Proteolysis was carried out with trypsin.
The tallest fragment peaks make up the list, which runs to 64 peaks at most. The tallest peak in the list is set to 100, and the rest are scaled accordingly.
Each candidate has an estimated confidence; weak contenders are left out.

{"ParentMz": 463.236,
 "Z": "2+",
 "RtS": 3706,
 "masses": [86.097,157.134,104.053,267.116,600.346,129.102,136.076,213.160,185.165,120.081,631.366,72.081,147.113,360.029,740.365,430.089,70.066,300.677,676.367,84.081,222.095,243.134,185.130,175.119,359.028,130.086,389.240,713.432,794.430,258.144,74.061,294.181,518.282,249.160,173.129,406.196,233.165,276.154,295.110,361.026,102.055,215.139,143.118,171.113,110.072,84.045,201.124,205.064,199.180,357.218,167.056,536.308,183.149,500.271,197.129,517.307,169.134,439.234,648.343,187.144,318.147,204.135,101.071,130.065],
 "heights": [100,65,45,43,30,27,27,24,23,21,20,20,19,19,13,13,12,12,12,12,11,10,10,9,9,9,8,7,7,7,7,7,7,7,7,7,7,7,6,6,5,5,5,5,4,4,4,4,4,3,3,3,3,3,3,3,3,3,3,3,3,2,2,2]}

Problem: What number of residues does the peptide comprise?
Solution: Its length is 7 residues.

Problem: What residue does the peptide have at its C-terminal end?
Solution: Lysine, i.e. K.

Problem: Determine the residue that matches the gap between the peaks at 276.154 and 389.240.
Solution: The residue matching the gap of 113.086 is leucine or isoleucine (L/I), residue mass 113.084.

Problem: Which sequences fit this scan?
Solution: MYLEIEK (confidence 90%)

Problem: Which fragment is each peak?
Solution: 147.113 y1 +K, 276.154 y2 +E, 389.240 y3 +I, 518.282 y4 +E, 631.366 y5 +L, 794.430 y6 +Y, 295.110 b2 +MY, 129.102 y1-H2O, 130.086 y1-NH3, 258.144 y2-H2O, 500.271 y4-H2O, 267.116 a2, 406.196 internal YLE, 84.045 E-H2O immonium, 84.081 K-NH3 immonium, 86.097 L/I immonium, 102.055 E immonium, 104.053 M immonium, 136.076 Y immonium

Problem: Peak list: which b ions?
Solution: b2.

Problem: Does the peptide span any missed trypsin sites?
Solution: No missed cleavages.

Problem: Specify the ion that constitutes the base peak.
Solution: That's L/I immonium at m/z 86.097, in other words the immonium ion of leucine or isoleucine.

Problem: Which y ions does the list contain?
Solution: y1, y2, y3, y4, y5 and y6.